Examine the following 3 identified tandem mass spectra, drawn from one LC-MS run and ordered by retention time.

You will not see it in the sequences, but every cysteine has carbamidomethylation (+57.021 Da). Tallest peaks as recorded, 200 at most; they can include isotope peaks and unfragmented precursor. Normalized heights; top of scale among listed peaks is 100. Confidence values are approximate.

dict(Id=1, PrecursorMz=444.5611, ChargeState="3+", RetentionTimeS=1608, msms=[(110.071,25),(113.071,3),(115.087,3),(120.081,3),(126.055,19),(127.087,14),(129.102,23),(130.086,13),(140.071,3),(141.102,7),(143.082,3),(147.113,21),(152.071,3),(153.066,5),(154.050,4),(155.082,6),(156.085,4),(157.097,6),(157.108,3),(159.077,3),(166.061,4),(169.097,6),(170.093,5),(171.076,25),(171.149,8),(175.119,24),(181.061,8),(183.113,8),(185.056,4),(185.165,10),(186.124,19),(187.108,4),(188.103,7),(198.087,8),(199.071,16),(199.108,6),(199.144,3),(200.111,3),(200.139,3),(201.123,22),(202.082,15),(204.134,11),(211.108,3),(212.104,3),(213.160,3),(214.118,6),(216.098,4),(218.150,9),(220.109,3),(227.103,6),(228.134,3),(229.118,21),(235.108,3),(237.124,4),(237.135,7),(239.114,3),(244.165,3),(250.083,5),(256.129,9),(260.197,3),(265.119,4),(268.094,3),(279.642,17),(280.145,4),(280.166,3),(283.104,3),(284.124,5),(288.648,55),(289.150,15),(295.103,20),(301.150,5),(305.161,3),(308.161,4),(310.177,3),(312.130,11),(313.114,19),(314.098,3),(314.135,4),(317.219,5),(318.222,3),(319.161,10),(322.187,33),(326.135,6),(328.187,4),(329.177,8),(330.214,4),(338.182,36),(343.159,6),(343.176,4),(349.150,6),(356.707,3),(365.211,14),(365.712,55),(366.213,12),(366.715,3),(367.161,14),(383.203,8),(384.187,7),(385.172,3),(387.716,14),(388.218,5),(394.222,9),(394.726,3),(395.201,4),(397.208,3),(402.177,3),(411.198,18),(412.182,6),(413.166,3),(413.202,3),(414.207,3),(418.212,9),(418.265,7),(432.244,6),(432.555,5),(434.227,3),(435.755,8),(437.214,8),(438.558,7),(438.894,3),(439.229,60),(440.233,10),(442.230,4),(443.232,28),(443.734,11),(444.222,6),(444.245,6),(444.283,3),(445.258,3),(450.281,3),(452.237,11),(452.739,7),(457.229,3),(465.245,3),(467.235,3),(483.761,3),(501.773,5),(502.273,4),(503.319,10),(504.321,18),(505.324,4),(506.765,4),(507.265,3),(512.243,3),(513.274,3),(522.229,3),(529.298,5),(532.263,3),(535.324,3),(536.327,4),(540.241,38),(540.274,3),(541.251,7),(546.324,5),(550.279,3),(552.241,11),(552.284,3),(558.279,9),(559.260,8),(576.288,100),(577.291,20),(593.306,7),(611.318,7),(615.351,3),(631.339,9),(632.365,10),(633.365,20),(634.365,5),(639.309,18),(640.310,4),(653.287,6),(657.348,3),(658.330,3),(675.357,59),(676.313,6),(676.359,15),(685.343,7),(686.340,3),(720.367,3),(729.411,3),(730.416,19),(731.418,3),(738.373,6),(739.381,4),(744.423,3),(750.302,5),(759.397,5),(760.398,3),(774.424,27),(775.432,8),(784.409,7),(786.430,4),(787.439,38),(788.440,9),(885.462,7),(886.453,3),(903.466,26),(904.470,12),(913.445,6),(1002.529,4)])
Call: QSNVEVVHTYR (0.99)
Explained intensity: 49%
Precursor neutral mass: 1330.661 Da
Peak labels: imm. H at 110.071; y_1-H2O at 157.108; internal VV-CO at 171.149; y_1 at 175.119; internal NV-CO at 186.124; a_2 at 188.103; b_2-H2O at 198.087; b_2-NH3 at 199.071; internal VV at 199.144; internal VE-CO at 201.123; internal SN at 202.082; internal VE-H2O at 211.108; internal NV at 214.118; b_2 at 216.098; internal VE at 229.118; internal TY-CO at 237.124; internal VH at 237.135; internal HT at 239.114; internal TY at 265.119; y_4-H2O^2+ at 279.642; y_4-H2O^2+ isotope at 280.145; y_4^2+ at 288.648; y_4^2+ isotope at 289.150; internal SNV at 301.150; internal VEV-H2O at 310.177; b_3-H2O at 312.130; b_3-NH3 at 313.114; internal VEV at 328.187; y_5-H2O^2+ at 329.177; y_2 at 338.182; internal NVE at 343.159; y_6^2+ at 387.716; y_6^2+ isotope at 388.218; internal HTY at 402.177; b_4-H2O at 411.198; b_4-NH3 at 412.182; prec-H2O^3+ at 438.558; prec-H2O^3+ isotope at 438.894; y_3 at 439.229; y_3 isotope at 440.233; internal NVEV at 442.230; y_7^2+ at 452.237; y_7^2+ isotope at 452.739; internal EVVH at 465.245; y_8^2+ at 501.773; y_8^2+ isotope at 502.273; b_5-H2O at 540.241; y_9-NH3^2+ at 550.279; y_4-H2O at 558.279; y_4-NH3 at 559.260; y_4 at 576.288; y_4 isotope at 577.291; y_10-H2O^2+ at 593.306; b_6-H2O at 639.309; b_6-H2O isotope at 640.310; y_5-H2O at 657.348; y_5-NH3 at 658.330; y_5 at 675.357; y_5 isotope at 676.359; b_7-H2O at 738.373; b_7-H2O isotope at 739.381; y_6 at 774.424; y_6 isotope at 775.432; y_7-H2O at 885.462; y_7 at 903.466; y_7 isotope at 904.470; y_8 at 1002.529

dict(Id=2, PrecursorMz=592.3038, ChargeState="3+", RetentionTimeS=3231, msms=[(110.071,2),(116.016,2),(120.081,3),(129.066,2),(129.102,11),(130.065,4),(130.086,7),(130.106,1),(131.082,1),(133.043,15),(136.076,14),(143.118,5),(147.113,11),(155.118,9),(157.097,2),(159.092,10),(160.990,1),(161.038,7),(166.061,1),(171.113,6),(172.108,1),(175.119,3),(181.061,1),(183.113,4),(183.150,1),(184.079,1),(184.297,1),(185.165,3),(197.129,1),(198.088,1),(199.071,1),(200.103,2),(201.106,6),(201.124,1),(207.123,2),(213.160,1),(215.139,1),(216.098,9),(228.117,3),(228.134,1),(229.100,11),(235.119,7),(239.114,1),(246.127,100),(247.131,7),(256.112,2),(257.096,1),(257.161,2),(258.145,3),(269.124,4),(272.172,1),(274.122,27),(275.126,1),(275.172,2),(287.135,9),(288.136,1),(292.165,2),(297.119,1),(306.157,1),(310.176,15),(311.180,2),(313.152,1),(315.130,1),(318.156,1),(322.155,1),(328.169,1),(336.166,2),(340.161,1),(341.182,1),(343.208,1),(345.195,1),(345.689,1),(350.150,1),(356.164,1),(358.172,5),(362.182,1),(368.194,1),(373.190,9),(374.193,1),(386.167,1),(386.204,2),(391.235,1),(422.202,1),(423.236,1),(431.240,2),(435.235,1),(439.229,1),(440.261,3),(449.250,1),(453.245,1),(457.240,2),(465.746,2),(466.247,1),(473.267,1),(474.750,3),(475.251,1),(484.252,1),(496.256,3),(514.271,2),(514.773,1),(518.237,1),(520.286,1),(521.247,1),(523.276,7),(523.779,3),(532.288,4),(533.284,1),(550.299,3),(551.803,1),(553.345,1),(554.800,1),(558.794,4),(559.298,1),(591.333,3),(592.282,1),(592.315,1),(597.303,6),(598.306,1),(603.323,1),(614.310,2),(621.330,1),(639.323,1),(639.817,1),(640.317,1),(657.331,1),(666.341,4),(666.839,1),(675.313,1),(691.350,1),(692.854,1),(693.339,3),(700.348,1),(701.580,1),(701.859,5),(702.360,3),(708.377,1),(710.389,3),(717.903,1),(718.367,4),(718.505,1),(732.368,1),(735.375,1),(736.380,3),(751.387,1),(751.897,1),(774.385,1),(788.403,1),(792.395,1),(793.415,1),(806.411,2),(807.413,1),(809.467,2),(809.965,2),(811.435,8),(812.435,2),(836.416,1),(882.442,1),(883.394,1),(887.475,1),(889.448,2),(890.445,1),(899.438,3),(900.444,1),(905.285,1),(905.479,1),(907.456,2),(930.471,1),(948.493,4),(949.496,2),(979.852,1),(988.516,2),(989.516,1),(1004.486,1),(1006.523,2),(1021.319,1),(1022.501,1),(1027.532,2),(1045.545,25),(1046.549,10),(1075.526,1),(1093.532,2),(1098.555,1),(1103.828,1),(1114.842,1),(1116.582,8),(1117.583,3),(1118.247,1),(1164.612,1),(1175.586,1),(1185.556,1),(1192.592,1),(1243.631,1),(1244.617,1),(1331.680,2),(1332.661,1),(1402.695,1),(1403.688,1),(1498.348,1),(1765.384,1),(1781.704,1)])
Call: CLVASQAPHTITWYK (0.99)
Explained intensity: 71%
Precursor neutral mass: 1773.890 Da
Peak labels: imm. H at 110.071; y_1-H2O at 129.102; y_1-NH3 at 130.086; y_1-H2O isotope at 130.106; a_1 at 133.043; imm. Y at 136.076; internal VA-CO at 143.118; y_1 at 147.113; imm. W at 159.092; internal VA at 171.113; internal QA-CO at 172.108; internal LV-CO at 185.165; internal TI-H2O at 197.129; internal SQ-H2O at 198.088; internal QA at 200.103; internal PH-CO at 207.123; internal LV at 213.160; internal TI at 215.139; internal SQ at 216.098; internal PH at 235.119; internal HT at 239.114; a_2 at 246.127; a_2 isotope at 247.131; b_2-H2O at 256.112; internal VAS at 258.145; internal ASQ-H2O at 269.124; b_2 at 274.122; b_2 isotope at 275.126; internal ASQ at 287.135; internal TW at 288.136; y_2-H2O at 292.165; internal APH at 306.157; y_2 at 310.176; y_2 isotope at 311.180; internal PHT-H2O at 318.156; internal WY-CO at 322.155; internal PHT at 336.166; a_3 at 345.195; internal WY at 350.150; internal ASQA at 358.172; b_3 at 373.190; b_3 isotope at 374.193; internal VASQ at 386.204; internal PHTI at 449.250; internal HTIT at 453.245; y_7-H2O^2+ at 465.746; y_7-H2O^2+ isotope at 466.247; y_7^2+ at 474.750; y_7^2+ isotope at 475.251; y_3 at 496.256; y_8-H2O^2+ at 514.271; y_8-H2O^2+ isotope at 514.773; y_8^2+ at 523.276; y_8^2+ isotope at 523.779; internal PHTIT at 550.299; y_9^2+ at 558.794; y_9^2+ isotope at 559.298; y_4 at 597.303; y_4 isotope at 598.306; y_10-NH3^2+ at 614.310; y_11-H2O^2+ at 657.331; y_11^2+ at 666.341; y_11^2+ isotope at 666.839; y_12-H2O^2+ at 692.854; y_12-NH3^2+ at 693.339; y_12^2+ at 701.859; y_12^2+ isotope at 702.360; y_5 at 710.389; internal PHTITW at 736.380; y_13^2+ at 751.387; y_6 at 811.435; y_6 isotope at 812.435; y_7 at 948.493; y_7 isotope at 949.496; y_8-H2O at 1027.532; y_8 at 1045.545; y_8 isotope at 1046.549; y_9 at 1116.582; y_9 isotope at 1117.583; y_11 at 1331.680

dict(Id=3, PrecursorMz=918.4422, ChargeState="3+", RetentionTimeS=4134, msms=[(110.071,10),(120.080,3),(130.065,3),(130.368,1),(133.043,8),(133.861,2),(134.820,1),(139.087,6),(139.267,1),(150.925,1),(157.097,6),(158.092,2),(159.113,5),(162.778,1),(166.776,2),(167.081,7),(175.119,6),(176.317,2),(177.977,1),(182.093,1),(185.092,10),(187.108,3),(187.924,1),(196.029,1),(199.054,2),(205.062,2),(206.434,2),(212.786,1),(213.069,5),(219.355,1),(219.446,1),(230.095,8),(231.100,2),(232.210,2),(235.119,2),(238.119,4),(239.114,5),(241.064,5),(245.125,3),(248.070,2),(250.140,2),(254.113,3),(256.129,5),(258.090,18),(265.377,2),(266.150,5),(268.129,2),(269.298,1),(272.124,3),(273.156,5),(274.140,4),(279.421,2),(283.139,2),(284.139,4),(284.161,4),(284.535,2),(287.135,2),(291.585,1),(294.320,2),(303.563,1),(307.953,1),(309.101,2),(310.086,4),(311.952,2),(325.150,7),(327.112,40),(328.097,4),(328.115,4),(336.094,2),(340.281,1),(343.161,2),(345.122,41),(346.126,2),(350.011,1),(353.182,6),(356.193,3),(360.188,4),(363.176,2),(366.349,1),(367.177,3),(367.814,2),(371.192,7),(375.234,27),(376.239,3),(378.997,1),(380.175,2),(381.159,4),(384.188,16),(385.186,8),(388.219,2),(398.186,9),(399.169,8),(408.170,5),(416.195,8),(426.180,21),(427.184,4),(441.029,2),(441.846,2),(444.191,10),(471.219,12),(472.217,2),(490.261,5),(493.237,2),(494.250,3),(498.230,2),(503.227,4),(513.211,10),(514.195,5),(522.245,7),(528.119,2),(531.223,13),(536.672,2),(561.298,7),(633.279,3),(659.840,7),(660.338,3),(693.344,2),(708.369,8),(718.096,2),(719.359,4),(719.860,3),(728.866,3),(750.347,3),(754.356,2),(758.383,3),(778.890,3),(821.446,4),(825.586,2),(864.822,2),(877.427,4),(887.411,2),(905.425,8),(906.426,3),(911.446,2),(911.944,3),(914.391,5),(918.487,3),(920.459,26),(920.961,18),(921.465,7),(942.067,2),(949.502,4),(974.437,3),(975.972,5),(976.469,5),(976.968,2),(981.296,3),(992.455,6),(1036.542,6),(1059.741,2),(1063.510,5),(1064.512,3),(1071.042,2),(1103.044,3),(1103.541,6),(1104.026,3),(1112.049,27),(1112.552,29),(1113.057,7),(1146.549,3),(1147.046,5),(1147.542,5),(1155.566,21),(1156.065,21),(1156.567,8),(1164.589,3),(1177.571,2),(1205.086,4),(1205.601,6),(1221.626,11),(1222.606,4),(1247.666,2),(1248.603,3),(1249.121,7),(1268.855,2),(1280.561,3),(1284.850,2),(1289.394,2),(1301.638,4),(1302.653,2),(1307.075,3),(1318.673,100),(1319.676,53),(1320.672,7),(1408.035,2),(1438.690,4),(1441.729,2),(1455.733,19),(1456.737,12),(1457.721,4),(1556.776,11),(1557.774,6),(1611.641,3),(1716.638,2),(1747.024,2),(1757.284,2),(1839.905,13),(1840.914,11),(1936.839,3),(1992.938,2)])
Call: CPSVSPSAQPWTHPGQSQLFADLSR (0.99)
Explained intensity: 76%
Precursor neutral mass: 2752.305 Da
Peak labels: imm. H at 110.071; imm. F at 120.080; a_1 at 133.043; internal PS-CO at 157.097; y_1-NH3 at 158.092; internal SV-CO at 159.113; internal PS-H2O at 167.081; y_1 at 175.119; internal PS at 185.092; internal SV at 187.108; a_2 at 230.095; a_2 isotope at 231.100; internal HP at 235.119; internal PSA-H2O at 238.119; internal TH at 239.114; y_2-NH3 at 245.125; internal SPS-H2O at 254.113; internal PSA at 256.129; b_2 at 258.090; internal PSV-H2O at 266.150; internal SPS at 272.124; internal SVS at 274.140; internal PGQ at 283.139; internal PW at 284.139; internal PSV at 284.161; internal SAQ at 287.135; b_3-H2O at 327.112; b_3-H2O isotope at 328.115; internal SPSA at 343.161; b_3 at 345.122; b_3 isotope at 346.126; internal PWT-H2O at 367.177; internal PSVS at 371.192; y_3 at 375.234; y_3 isotope at 376.239; internal PSAQ at 384.188; internal PWT at 385.186; a_4 at 416.195; b_4-H2O at 426.180; b_4-H2O isotope at 427.184; b_4 at 444.191; y_4 at 490.261; internal PGQSQ at 498.230; a_5 at 503.227; b_5-H2O at 513.211; internal PWTH at 522.245; b_5 at 531.223; y_5 at 561.298; y_12^2+ at 659.840; y_12^2+ isotope at 660.338; y_6 at 708.369; y_13-H2O^2+ at 719.359; y_13-H2O^2+ isotope at 719.860; y_14^2+ at 778.890; y_7 at 821.446; y_16-H2O^2+ at 911.446; y_16-NH3^2+ at 911.944; b_9 at 914.391; y_16^2+ at 920.459; y_16^2+ isotope at 920.961; y_16^2+ 2nd isotope at 921.465; y_8 at 949.502; y_17-NH3^2+ at 975.972; y_17-NH3^2+ isotope at 976.469; y_17-NH3^2+ 2nd isotope at 976.968; y_9 at 1036.542; y_19^2+ at 1063.510; y_20-H2O^2+ at 1103.044; y_20-NH3^2+ at 1103.541; y_20^2+ at 1112.049; y_20^2+ isotope at 1112.552; y_20^2+ 2nd isotope at 1113.057; y_21-H2O^2+ at 1146.549; y_21-NH3^2+ at 1147.046; y_21-NH3^2+ isotope at 1147.542; y_21^2+ at 1155.566; y_21^2+ isotope at 1156.065; y_21^2+ 2nd isotope at 1156.567; y_10 at 1164.589; y_22^2+ at 1205.086; y_11 at 1221.626; y_23^2+ at 1248.603; b_12-H2O at 1280.561; y_12-NH3 at 1301.638; y_12 at 1318.673; y_12 isotope at 1319.676; y_12 2nd isotope at 1320.672; y_13-NH3 at 1438.690; y_13 at 1455.733; y_13 isotope at 1456.737; y_14 at 1556.776; y_14 isotope at 1557.774; y_16 at 1839.905; y_16 isotope at 1840.914

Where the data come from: organism=Homo sapiens. Recorded for this sample: clinical group: histologically normal; time: adult; material: urinary bladder; extract: basic reversed-phase peptide fractionation; method: basic reversed-phase fractionation, LTQ Orbitrap Elite; fraction: 21. Fragmentation mode: HCD.